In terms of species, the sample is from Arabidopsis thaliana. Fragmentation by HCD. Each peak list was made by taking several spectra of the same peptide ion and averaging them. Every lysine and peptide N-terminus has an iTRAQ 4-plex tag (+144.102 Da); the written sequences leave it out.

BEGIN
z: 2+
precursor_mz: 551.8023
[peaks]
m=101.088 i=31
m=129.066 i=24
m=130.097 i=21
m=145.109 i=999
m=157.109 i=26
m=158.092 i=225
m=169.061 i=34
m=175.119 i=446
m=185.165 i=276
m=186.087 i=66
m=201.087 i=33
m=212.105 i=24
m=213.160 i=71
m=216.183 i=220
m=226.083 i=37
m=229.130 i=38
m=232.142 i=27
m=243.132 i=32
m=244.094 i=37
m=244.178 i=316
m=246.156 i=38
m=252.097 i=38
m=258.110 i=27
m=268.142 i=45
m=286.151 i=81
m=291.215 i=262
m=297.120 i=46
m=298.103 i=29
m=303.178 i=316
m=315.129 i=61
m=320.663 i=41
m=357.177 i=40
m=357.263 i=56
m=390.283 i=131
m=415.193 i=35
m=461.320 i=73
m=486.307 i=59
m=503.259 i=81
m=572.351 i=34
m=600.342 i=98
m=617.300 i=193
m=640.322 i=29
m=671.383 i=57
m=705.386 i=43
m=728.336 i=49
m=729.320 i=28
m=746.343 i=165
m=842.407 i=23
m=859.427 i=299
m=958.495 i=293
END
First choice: VIENAEGAR (prob. 0.99)
Molecular formula: C43[13C]3H79N14[15N]O16 | Calculated monoisotopic mass: 1101.5900 Da | Intensity explained: 74% | Protein: Heat shock 70 kDa protein 10, mitochondrial (HSP70-10, Q9LDZ0) | Location: 81-89
Fragment annotation:
internal GA: 129.066
cleaved tag: 145.109
y1-H2O: 157.109
y1-NH3: 158.092
y1: 175.119
internal NA: 186.087
internal AE: 201.087
a1: 216.183
internal EN-H2O: 226.083
y2-NH3: 229.130
internal IE: 243.132
internal EN: 244.094
b1: 244.178
y2: 246.156
internal AEG: 258.110
y3-NH3: 286.151
internal ENA-H2O: 297.120
y3: 303.178
internal ENA: 315.129
internal IEN: 357.177
b2: 357.263
y4-NH3: 415.193
b3: 486.307
y5: 503.259
a4: 572.351
b4: 600.342
y6: 617.300
b5: 671.383
y7-H2O: 728.336
y7-NH3: 729.320
y7: 746.343
y8-NH3: 842.407
y8: 859.427